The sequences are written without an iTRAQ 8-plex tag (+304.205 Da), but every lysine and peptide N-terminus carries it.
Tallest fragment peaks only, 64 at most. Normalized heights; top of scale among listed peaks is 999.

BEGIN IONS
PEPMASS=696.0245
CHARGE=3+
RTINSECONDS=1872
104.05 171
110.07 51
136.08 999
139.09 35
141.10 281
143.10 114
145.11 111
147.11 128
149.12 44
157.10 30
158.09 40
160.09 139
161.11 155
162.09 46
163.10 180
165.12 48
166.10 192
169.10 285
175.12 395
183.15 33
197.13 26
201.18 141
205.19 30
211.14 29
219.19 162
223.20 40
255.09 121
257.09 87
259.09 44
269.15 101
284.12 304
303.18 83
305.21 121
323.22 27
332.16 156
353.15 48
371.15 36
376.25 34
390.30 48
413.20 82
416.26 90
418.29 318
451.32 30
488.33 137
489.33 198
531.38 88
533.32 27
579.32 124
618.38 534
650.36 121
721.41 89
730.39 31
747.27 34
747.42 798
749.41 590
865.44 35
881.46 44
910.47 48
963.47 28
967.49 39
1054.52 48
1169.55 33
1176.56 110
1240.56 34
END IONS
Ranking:
- LAEMPADSGYPAYLGAR (0.99)
Formula: C86[13C]7H144N23[15N]O28S; Monoisotopic mass: 2085.0508 Da; Error: +0.4 ppm; Explained intensity: 68%; Cleavages seen: 14 of 16; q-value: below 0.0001; Neutral mass: 2085.052 Da
Annotated peaks: {"104.05": "M immonium", "136.08": "Y immonium", "141.10": "int PA-CO", "158.09": "y1-NH3", "169.10": "int PA", "175.12": "y1", "284.12": "int PAD", "303.18": "y3", "305.21": "intact tag", "332.16": "int YPA", "371.15": "int PADS", "390.30": "a1", "416.26": "y4", "418.29": "b1", "489.33": "b2", "579.32": "y5", "618.38": "b3", "650.36": "y6", "730.39": "y7-NH3", "747.42": "y7", "749.41": "b4", "910.47": "y8", "967.49": "y9", "1054.52": "y10", "1169.55": "y11", "1176.56": "b9"}

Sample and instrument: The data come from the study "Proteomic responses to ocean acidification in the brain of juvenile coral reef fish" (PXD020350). Taxon: Acanthochromis polyacanthus. The sample: material: whole brain; time: juvenile, 5 weeks old; extract: protein, tryptic peptides, SCX fractionated; mixed channels: control and elevated CO2 (short-term, long-term, inter-generational) for sensitive and tolerant parental phenotypes. Peptides were generated by digestion with trypsin. Spectra from Q Exactive HF.